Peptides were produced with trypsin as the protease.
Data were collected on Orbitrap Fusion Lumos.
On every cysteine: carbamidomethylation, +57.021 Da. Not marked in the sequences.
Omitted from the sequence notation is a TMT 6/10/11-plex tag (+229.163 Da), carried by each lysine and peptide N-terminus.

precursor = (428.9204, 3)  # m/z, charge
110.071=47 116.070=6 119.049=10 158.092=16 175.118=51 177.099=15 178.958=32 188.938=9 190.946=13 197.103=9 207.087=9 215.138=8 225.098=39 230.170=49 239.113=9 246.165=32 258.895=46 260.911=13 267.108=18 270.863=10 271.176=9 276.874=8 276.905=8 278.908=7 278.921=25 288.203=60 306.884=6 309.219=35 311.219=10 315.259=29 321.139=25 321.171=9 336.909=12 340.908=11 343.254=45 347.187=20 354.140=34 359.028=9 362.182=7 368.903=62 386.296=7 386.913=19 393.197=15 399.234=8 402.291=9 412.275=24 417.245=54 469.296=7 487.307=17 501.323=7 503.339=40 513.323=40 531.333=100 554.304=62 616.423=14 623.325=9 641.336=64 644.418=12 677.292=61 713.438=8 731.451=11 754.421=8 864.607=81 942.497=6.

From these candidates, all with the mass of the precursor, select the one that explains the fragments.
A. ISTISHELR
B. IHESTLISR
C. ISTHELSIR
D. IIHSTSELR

Chosen: A (ISTISHELR).

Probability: 99%
Ions assigned: 110.071 -> H immonium | 158.092 -> y1-NH3 | 175.118 -> y1 | 197.103 -> internal SH-CO | 207.087 -> internal SH-H2O | 215.138 -> internal TI | 225.098 -> internal SH | 230.170 -> cleaved tag | 239.113 -> internal HE-CO | 267.108 -> internal HE | 271.176 -> y2-NH3 | 288.203 -> y2 | 315.259 -> a1 | 321.171 -> y5 2+ | 343.254 -> b1 | 354.140 -> internal SHE | 399.234 -> y3-H2O | 402.291 -> a2 | 412.275 -> b2-H2O | 417.245 -> y3 | 503.339 -> a3 | 513.323 -> b3-H2O | 531.333 -> b3 | 554.304 -> y4 | 616.423 -> a4 | 623.325 -> y5-H2O | 641.336 -> y5 | 644.418 -> b4 | 713.438 -> b5-H2O | 731.451 -> b5 | 754.421 -> y6 | 942.497 -> y8